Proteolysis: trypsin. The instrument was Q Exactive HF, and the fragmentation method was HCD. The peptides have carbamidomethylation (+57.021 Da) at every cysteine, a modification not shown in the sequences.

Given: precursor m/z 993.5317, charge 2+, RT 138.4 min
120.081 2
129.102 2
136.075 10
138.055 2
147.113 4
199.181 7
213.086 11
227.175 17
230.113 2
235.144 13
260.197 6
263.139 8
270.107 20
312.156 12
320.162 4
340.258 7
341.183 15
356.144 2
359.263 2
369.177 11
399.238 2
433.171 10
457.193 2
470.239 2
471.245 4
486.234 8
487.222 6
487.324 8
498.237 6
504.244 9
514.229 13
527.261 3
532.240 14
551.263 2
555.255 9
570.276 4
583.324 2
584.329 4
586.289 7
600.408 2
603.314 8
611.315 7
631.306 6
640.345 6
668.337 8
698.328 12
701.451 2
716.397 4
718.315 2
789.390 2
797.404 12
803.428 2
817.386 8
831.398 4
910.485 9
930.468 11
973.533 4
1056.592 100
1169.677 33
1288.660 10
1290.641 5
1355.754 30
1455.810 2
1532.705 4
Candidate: VYGPDVWLPEETLQVLK - 99%
Modifications: none
Molecular formula: C94H144N20O27
Precursor error: -1.1 ppm
Cleavages seen: 12 of 16
Measured neutral mass: 1985.049 Da
Labelled peaks: {"y1 +K": 147.113, "y2 +L": 260.197, "y3 +V": 359.263, "y4 +Q": 487.324, "y5 +L": 600.408, "y6 +T": 701.451, "y9 +PEE": 1056.592, "y10 +L": 1169.677, "y11 +W": 1355.754, "b2 +VY": 263.139, "b3 +G": 320.162, "b5 +PD": 532.240, "b6 +V": 631.306, "b7 +W": 817.386, "b8 +L": 930.468, "y1-H2O": 129.102, "b5-H2O": 514.229, "a2": 235.144, "a5": 504.244, "a6": 603.314, "a7": 789.390, "internal PD": 213.086, "internal GPD": 270.107, "internal PDV": 312.156, "internal PEE": 356.144, "internal GPDV": 369.177, "internal VWL": 399.238, "internal YGPD": 433.171, "internal PEET": 457.193, "internal PDVW": 498.237, "internal PEETL": 570.276, "internal PDVWL": 611.315, "Imm-Y": 136.075}